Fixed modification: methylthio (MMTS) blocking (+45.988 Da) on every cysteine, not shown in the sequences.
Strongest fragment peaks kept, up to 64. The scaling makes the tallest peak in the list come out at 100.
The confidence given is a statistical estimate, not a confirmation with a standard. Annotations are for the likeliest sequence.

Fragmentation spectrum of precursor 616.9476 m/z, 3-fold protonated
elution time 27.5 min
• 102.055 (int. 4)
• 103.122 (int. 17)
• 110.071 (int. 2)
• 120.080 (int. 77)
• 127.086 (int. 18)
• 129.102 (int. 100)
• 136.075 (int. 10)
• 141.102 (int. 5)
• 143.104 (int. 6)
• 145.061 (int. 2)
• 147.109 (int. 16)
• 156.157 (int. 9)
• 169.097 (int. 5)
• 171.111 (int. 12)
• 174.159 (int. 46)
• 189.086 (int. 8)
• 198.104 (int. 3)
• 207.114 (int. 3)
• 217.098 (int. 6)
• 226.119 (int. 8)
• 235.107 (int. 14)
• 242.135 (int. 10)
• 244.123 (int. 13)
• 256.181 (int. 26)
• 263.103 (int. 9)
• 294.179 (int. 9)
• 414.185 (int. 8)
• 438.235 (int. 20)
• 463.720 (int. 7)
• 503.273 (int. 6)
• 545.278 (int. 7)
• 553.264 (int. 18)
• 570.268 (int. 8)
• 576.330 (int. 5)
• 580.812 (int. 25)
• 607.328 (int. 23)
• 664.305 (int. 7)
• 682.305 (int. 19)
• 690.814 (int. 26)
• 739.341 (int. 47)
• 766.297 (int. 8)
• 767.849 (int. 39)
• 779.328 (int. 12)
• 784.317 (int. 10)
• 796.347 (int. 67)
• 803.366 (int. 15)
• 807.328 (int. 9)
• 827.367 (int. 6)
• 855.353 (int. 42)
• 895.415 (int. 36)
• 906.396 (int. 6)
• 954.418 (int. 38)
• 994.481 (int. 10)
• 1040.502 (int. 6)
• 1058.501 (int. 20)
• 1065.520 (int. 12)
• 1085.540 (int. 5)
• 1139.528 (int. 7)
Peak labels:
ion	m/z
y(1)-H2O	129.102
immonium F	120.080
y(7)	796.347
b(7)	855.353
b(8)	954.418
y(8)	895.415
y(4)	438.235
y(6)	682.305
y(5)	553.264
a(2)	235.107
int AV	171.111
y(10)	1065.520
y(7)-NH3	779.328
b(6)	784.317
y(9)	994.481
immonium Y	136.075
y(2)	294.179
b(2)	263.103
b(6)-H2O	766.297
immonium E	102.055
int GS	145.061
Potential peptides:
- FDDDKYAVVNEDGSFK | 99%
Modified residues: none
Chemical formula: C82H117N19O30
Calculated mass: 1847.8214 Da
Mass error: -0.2 ppm
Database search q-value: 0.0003
Protein match: Cell wall protein CWP1 (CWP1, P28319)
Residues: 69-84
Species: Saccharomyces cerevisiae
Order taken from the database: F1-D2, D3-Y6, G13-S14, F15-K16

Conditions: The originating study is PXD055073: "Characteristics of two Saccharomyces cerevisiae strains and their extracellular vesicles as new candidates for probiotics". In terms of species, the sample is from Saccharomyces cerevisiae. The study compares the probiotic properties of two Saccharomyces cerevisiae strains with a commercial probiotic yeast (S. boulardii) and characterises their extracellular vesicles. The vesicles were isolated by multistep filtration and their protein cargo was profiled by LC-MS/MS to find extracellular vesicle marker proteins. Conditions of this sample: material: extracellular vesicles. Digest: trypsin. MS instrument: Q Exactive.